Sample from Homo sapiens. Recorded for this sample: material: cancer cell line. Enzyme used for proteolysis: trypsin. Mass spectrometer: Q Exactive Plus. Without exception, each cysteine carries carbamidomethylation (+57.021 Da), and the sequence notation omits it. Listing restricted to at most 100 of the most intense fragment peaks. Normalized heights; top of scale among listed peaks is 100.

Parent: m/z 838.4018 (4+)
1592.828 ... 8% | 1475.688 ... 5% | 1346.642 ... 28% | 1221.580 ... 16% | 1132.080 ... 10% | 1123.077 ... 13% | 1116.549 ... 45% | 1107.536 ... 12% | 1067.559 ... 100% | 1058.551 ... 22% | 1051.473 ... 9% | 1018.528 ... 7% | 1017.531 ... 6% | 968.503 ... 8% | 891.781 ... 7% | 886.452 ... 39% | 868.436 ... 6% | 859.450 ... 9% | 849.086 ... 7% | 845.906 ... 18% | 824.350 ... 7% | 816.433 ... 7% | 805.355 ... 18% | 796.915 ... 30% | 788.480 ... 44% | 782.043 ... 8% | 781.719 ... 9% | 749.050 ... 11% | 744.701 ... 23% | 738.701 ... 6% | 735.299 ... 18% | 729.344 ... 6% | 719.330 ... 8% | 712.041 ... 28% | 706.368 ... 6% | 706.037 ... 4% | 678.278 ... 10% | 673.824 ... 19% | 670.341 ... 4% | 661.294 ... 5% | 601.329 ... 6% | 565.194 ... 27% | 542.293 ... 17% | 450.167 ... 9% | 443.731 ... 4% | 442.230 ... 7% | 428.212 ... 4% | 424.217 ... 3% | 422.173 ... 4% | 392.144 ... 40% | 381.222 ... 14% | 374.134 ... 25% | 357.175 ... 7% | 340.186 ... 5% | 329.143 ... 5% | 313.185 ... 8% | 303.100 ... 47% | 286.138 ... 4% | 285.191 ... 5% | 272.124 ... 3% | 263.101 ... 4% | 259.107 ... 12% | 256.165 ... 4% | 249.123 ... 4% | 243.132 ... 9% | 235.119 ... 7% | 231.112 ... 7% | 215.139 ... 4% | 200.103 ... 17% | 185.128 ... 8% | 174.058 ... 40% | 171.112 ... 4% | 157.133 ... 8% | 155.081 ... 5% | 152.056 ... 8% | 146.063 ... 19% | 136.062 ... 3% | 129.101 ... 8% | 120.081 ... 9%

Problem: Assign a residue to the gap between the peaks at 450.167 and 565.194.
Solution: With a residue mass of 115.027, aspartate (D) matches the gap of 115.027.

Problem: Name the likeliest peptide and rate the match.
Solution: (ac)-MEFDLGAALEPTSQKPGVGAGHGGDPKLS(ph)PHK (confidence 99%)

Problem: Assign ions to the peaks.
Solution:
* 120.081 = immonium F
* 129.101 = y(1)-H2O
* 146.063 = a(1)
* 155.081 = int(PG)
* 157.133 = int(AL-CO)
* 171.112 = int(LG)
* 174.058 = b(1)
* 185.128 = int(AL)
* 200.103 = int(GAA)
* 215.139 = int(LE-CO)
* 235.119 = int(PH)
* 243.132 = int(LE)
* 256.165 = int(AAL)
* 263.101 = int(FD)
* 286.138 = int(DLG)
* 303.100 = b(2)
* 313.185 = int(LGAA)
* 340.186 = int(LEP)
* 357.175 = int(DLGA)
* 374.134 = int(EFD-H2O)
* 381.222 = y(3)
* 392.144 = int(EFD)
* 422.173 = a(3)
* 443.731 = y(7)^2+
* 450.167 = b(3)
* 542.293 = int(PTSQK)
* 565.194 = b(4)
* 670.341 = y(14)-H3PO4^2+
* 678.278 = b(5)
* 719.330 = y(14)^2+
* 735.299 = b(6)
* 744.701 = y(22)^3+
* 788.480 = y(7)-H3PO4
* 796.915 = y(17)-H3PO4^2+
* 845.906 = y(17)^2+
* 849.086 = y(25)^3+
* 868.436 = y(7)-H2O
* 886.452 = y(7)
* 891.781 = y(27)^3+
* 968.503 = y(20)-H3PO4^2+
* 1017.531 = y(10)-H3PO4
* 1018.528 = y(10)-H3PO4 13C
* 1067.559 = y(22)-H3PO4^2+
* 1107.536 = y(22)-H2O^2+
* 1116.549 = y(22)^2+
* 1132.080 = y(23)-H3PO4^2+
* 1592.828 = y(17)-H3PO4

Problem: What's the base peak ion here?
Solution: The peak at m/z 1067.559 is assigned to y(22)-H3PO4^2+, which represents the last 22 residues (PTSQKPGVGAGHGGDPKLSPHK), charge 2+ after loss of phosphoric acid.